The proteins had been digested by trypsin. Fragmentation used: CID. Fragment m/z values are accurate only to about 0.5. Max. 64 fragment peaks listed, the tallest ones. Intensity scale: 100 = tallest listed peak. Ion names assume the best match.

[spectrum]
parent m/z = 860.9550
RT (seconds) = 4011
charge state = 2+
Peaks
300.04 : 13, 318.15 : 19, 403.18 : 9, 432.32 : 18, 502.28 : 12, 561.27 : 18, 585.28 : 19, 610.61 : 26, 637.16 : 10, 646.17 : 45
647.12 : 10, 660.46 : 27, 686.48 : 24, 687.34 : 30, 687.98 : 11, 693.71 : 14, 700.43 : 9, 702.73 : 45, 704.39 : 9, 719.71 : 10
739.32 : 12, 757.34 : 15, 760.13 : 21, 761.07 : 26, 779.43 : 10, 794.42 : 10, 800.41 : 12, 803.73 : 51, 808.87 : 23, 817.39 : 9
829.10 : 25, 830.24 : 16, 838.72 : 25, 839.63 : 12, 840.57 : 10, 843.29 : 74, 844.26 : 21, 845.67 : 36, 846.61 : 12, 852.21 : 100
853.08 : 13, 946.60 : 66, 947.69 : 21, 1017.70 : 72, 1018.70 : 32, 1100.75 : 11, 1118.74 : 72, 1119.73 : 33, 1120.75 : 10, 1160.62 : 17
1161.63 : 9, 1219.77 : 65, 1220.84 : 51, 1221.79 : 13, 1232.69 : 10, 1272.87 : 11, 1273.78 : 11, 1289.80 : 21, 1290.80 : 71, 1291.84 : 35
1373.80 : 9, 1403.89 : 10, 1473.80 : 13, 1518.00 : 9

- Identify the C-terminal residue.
  The residue is lysine (K).

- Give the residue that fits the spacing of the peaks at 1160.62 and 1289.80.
  Subtraction gives 129.18, which matches the residue mass of glutamate (E) (129.04).

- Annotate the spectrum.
  432.32 y4, 561.27 y5, 660.46 y6, 845.67 y7, 946.60 y8, 1017.70 y9, 1118.74 y10, 1219.77 y11, 610.61 y11^2, 1290.80 y12, 646.17 y12^2, 1403.89 y13, 702.73 y13^2, 760.13 y14^2, 803.73 y15^2, 318.15 b3, 502.28 b5, 704.39 b7, 1160.62 b11, 1289.80 b12, 1473.80 b14, 585.28 b6-H2O, 757.34 b8-H2O, 403.18 a4, 852.21 prec-H2O^2, 846.61 y7 M+1, 947.69 y8 M+1, 1018.70 y9 M+1, 1119.73 y10 M+1, 1161.63 b11 M+1, 1220.84 y11 M+1, 1291.84 y12 M+1

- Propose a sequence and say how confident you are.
  1. DSDIATTATK[Carbamidomethyl]VELATK (confidence 0.90)